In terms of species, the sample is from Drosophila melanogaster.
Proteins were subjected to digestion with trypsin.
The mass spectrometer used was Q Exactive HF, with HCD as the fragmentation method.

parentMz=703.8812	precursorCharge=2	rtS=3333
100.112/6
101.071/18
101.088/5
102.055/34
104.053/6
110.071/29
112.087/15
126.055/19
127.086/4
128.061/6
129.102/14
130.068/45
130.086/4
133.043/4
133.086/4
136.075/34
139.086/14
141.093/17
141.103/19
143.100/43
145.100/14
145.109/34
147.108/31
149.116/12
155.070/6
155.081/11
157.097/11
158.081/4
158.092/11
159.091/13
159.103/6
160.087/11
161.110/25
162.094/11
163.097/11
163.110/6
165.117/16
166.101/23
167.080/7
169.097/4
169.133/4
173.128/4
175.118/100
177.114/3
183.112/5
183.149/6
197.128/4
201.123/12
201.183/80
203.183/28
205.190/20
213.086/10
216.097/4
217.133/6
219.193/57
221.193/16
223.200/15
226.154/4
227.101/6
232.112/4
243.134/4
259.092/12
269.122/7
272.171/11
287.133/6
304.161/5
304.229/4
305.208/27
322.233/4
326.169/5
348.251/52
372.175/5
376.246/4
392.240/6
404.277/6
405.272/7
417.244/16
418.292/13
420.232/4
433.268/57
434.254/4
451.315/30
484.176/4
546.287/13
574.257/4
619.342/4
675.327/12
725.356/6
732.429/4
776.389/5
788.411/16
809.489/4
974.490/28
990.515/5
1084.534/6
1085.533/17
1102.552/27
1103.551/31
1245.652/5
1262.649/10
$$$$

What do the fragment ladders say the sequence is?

In neutral form, the 2+ precursor at m/z 703.8812 has a mass of 1405.748 Da.

y series (read from the C-terminus; start 19.018, water plus a proton):
y1 175.118: +156.100 = R
y2 304.161: +129.043 = E
y3 417.244: +113.083 = L/I
y4 546.287: +129.043 = E
y5 675.327: +129.040 = E
y6 788.411: +113.084 = L/I
y7 974.490: +186.079 = W
Intact peptide (MH+) less the final y ion: 432.27 = Q with the terminal +304.21

The b series goes from the N-terminus, and its starting value is a proton (1.007):
b1 433.268: +432.261 = Q with the terminal +304.21
b2 619.342: +186.074 = W
b3 732.429: +113.087 = L/I
b5 990.515: +258.086 = a mass that would fit E + E
Between the last b ion and the whole peptide (MH+ - H2O): 398.23 = a gap of unknown composition

The matching peptide is [+304.2054]-QWLEEIER; 1405.751 Da is its calculated mass. Note that the steps do not separate L from I.

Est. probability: 0.99
Ion assignments: y1 (175.118), y2 (304.161), y3 (417.244), y4 (546.287), y5 (675.327), y6 (788.411), y7 (974.490), b1 (433.268), b2 (619.342), b3 (732.429), b5 (990.515), y1-NH3 (158.092), y2-NH3 (287.133), a1 (405.272), int LEE (372.175), immonium Q (101.071), immonium E (102.055), immonium R-NH3 (112.087), immonium W (159.091)